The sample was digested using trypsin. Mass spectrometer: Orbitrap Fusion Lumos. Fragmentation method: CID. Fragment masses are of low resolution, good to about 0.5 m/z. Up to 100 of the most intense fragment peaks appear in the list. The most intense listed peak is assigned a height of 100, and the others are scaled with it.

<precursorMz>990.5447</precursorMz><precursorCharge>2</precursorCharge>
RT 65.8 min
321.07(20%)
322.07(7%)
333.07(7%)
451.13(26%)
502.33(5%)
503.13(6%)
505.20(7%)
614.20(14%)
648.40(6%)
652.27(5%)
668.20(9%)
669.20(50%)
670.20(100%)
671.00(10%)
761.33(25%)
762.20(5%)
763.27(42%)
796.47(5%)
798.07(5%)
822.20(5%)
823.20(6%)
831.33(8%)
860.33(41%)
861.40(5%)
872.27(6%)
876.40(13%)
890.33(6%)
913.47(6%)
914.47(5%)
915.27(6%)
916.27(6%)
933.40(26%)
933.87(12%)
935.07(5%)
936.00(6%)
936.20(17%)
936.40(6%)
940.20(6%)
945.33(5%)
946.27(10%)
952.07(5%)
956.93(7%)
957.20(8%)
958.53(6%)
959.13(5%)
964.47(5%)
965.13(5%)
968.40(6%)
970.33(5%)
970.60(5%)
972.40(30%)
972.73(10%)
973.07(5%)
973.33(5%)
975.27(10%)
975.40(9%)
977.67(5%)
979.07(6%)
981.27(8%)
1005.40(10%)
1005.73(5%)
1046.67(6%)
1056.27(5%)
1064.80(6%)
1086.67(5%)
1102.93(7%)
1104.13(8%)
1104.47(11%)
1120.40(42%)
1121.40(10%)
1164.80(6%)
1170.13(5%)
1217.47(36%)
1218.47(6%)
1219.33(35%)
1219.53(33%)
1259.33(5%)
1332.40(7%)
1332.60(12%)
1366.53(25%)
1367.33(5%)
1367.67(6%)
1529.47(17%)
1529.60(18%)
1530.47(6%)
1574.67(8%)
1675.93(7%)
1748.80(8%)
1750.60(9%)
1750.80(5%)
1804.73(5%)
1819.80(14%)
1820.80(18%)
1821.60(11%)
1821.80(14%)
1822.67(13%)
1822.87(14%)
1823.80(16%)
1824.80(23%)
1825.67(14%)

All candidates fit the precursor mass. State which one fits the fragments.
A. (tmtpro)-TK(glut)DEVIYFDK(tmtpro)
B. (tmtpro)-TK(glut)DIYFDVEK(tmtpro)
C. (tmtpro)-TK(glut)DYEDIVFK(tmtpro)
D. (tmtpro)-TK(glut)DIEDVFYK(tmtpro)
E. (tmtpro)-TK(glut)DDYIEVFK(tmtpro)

(tmtpro)-TK(glut)DIEDVFYK(tmtpro), option D.

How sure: high
Peak annotations: 451.13: y1+, 614.20: y2+, 761.33: y3+, 860.33: y4+, 975.27: y5+, 1104.47: y6+, 1217.47: y7+, 1332.60: y8+, 1574.67: y9+, 763.27: b3+, 876.40: b4+, 1005.40: b5+, 1120.40: b6+, 1219.33: b7+, 1366.53: b8+, 1529.60: b9+, 762.20: y3+ M+1, 861.40: y4+ M+1, 1121.40: b6+ M+1, 1218.47: y7+ M+1, 1530.47: b9+ M+1